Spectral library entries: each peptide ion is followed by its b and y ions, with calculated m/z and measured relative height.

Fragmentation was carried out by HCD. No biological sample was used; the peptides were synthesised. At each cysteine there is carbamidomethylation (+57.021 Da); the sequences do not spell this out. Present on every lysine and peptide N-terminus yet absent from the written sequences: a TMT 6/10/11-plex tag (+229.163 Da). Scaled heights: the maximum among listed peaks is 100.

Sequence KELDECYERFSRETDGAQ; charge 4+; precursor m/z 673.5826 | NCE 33
	147.076 -- 100 (y1)
	218.114 -- 11 (y2)
	294.218 -- 19 (b1²⁺)
	358.739 -- 47 (b2²⁺)
	415.281 -- 14 (b3²⁺)
	472.794 -- 89 (b4²⁺)
	537.316 -- 33 (b5²⁺)
	561.292 -- 22 (b9³⁺)
	583.781 -- 22 (y10²⁺)
	587.428 -- 6 (b1)
	617.331 -- 19 (b6²⁺)
	698.863 -- 8 (b7²⁺)
	763.384 -- 19 (b8²⁺)
	809.849 -- 11 (y13²⁺)
	849.085 -- 11 (b17³⁺)
	874.371 -- 22 (y14²⁺)
	988.426 -- 6 (y16²⁺)
	1010.454 -- 8 (y9)

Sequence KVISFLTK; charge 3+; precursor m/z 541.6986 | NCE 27
	294.218 -- 17 (b1²⁺)
	343.752 -- 38 (b2²⁺)
	376.276 -- 18 (y1)
	400.294 -- 100 (b3²⁺)
	443.810 -- 42 (b4²⁺)
	477.323 -- 49 (y2)
	517.344 -- 57 (b5²⁺)
	573.886 -- 74 (b6²⁺)
	590.407 -- 28 (y3)
	624.410 -- 19 (b7²⁺)
	737.476 -- 17 (y4)
	824.508 -- 57 (y5)
	937.592 -- 17 (y6)
	1036.660 -- 7 (y7)

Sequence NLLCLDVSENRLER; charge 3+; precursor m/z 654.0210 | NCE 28
	175.119 -- 25 (y1)
	287.177 -- 1 (y4²⁺)
	344.198 -- 21 (y5²⁺)
	417.246 -- 3 (y3)
	452.236 -- 2 (y7²⁺)
	457.297 -- 6 (b2)
	501.770 -- 100 (y8²⁺)
	559.283 -- 1 (y9²⁺)
	570.381 -- 11 (b3)
	615.826 -- 1 (y10²⁺)
	695.841 -- 3 (y11²⁺)
	730.412 -- 7 (b4)
	752.383 -- 3 (y12²⁺)
	772.409 -- 3 (b11²⁺)
	808.925 -- 3 (y13²⁺)
	828.951 -- 3 (b12²⁺)
	843.496 -- 2 (b5)
	893.472 -- 21 (b13²⁺)
	903.464 -- 10 (y7)
	958.523 -- 28 (b6)
	1057.591 -- 1 (b7)

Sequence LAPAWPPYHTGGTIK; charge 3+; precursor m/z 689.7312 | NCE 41
	343.254 -- 33 (b1)
	376.276 -- 42 (y1)
	414.291 -- 66 (b2)
	471.782 -- 4 (y7²⁺)
	489.360 -- 15 (y2)
	511.344 -- 11 (b3)
	582.381 -- 100 (b4)
	590.407 -- 7 (y3)
	601.840 -- 3 (y9²⁺)
	647.429 -- 10 (y4)
	650.367 -- 13 (y10²⁺)
	704.450 -- 49 (y5)
	768.461 -- 80 (b5)
	805.498 -- 53 (y6)
	942.557 -- 17 (y7)
	1105.620 -- 8 (y8)
	1125.629 -- 5 (b8)
	1202.673 -- 10 (y9)
	1299.726 -- 4 (y10)

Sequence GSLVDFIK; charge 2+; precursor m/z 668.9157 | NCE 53
	287.192 -- 46 (b1)
	374.224 -- 100 (b2)
	376.276 -- 36 (y1)
	487.308 -- 44 (b3)
	489.360 -- 8 (y2)
	586.376 -- 12 (b4)
	636.428 -- 6 (y3)
	701.403 -- 57 (b5)
	751.455 -- 2 (y4)
	848.472 -- 2 (b6)

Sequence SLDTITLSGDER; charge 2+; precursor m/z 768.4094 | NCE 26
	175.119 -- 12 (y1)
	304.162 -- 100 (y2)
	317.202 -- 4 (b1)
	430.286 -- 4 (b2)
	545.313 -- 33 (b3)
	563.242 -- 3 (y5)
	646.361 -- 2 (b4)
	676.326 -- 2 (y6)
	777.374 -- 5 (y7)
	860.493 -- 5 (b6)
	890.458 -- 1 (y8)
	973.577 -- 5 (b7)
	991.505 -- 27 (y9)
	1060.609 -- 4 (b8)
	1106.532 -- 6 (y10)
	1219.616 -- 4 (y11)
	1232.657 -- 74 (b10)
	1361.700 -- 8 (b11)

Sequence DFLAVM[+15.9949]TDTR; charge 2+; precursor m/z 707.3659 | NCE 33
	175.119 -- 7 (y1)
	276.167 -- 100 (y2)
	345.197 -- 14 (b1)
	391.194 -- 3 (y3)
	492.266 -- 8 (b2)
	605.350 -- 11 (b3)
	676.387 -- 55 (b4)
	775.455 -- 10 (b5)
	1138.565 -- 3 (b8)

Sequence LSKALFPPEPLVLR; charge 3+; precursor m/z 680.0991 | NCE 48
	175.119 -- 78 (y1)
	288.203 -- 15 (y2)
	299.208 -- 4 (y5²⁺)
	343.254 -- 33 (b1)
	387.271 -- 12 (y3)
	394.276 -- 54 (b3²⁺)
	429.794 -- 100 (b4²⁺)
	430.286 -- 52 (b2)
	460.782 -- 2 (y8²⁺)
	486.336 -- 91 (b5²⁺)
	500.355 -- 6 (y4)
	559.871 -- 76 (b6²⁺)
	597.408 -- 99 (y5)
	608.397 -- 6 (b7²⁺)
	721.445 -- 5 (b9²⁺)
	726.451 -- 6 (y6)
	787.544 -- 20 (b3)
	823.504 -- 25 (y7)
	858.581 -- 17 (b4)
	920.556 -- 30 (y8)
	971.665 -- 9 (b5)
	1067.625 -- 6 (y9)
	1118.734 -- 5 (b6)
	1180.709 -- 3 (y10)
	1251.746 -- 2 (y11)